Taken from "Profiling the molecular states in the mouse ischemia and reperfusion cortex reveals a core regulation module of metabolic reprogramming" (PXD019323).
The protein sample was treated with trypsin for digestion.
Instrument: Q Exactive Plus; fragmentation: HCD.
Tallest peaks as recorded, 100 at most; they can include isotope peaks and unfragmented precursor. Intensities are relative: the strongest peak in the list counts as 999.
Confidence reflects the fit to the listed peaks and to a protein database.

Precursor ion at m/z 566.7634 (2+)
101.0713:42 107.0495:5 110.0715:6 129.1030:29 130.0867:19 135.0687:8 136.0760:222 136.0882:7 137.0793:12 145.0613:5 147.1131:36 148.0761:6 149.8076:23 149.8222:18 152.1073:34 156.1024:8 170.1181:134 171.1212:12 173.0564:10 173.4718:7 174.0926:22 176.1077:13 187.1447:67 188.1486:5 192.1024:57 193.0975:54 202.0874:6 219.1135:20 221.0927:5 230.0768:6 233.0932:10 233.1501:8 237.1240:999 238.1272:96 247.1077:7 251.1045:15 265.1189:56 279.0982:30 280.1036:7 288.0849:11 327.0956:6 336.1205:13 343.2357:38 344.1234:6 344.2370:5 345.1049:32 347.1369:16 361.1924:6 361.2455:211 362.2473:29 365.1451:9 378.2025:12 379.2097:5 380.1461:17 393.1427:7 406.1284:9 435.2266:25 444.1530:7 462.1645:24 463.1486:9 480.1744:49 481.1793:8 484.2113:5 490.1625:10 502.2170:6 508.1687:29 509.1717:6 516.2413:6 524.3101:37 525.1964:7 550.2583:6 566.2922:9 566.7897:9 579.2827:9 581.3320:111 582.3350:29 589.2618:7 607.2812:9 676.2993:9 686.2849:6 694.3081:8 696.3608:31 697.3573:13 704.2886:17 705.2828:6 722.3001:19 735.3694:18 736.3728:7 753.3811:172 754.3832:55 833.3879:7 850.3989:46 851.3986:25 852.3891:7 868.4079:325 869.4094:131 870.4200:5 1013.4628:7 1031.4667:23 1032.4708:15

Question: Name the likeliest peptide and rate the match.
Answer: TYDGDGYK(+86.04)K
P(correct): 0.90

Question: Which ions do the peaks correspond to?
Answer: 147.11 (y1), 361.25 (y2), 524.31 (y3), 581.33 (y4), 696.36 (y5), 753.38 (y6), 868.41 (y7), 1031.47 (y8), 516.24 (y8++), 265.12 (b2), 380.15 (b3), 129.10 (y1-H2O), 130.09 (y1-NH3), 343.24 (y2-H2O), 735.37 (y6-H2O), 850.40 (y7-H2O), 1013.46 (y8-H2O), 247.11 (b2-H2O), 237.12 (a2), 145.06 (internal-DG-CO), 173.06 (internal-DG), 193.10 (internal-GY-CO), 221.09 (internal-GY), 230.08 (internal-GDG), 251.10 (internal-YD-CO), 279.10 (internal-YD), 288.08 (internal-DGD), 336.12 (internal-YDG), 345.10 (internal-DGDG), 378.20 (internal-YK(+86.04)), 393.14 (internal-GDGY), 435.23 (internal-GYK(+86.04)), 136.08 (immonium Y), 137.08 (immonium Y iso1), 238.13 (a2 iso1), 280.10 (internal-YD iso1), 344.24 (y2-H2O iso1), 362.25 (y2 iso1), 379.21 (internal-YK(+86.04) iso1), 582.34 (y4 iso1), 736.37 (y6-H2O iso1), 754.38 (y6 iso1), 851.40 (y7-H2O iso1), 869.41 (y7 iso1), 870.42 (y7 iso2), 1032.47 (y8 iso1)

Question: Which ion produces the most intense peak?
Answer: What appears at m/z 237.1240 is a2, namely the first 2 residues (TY), charge 1+, minus CO.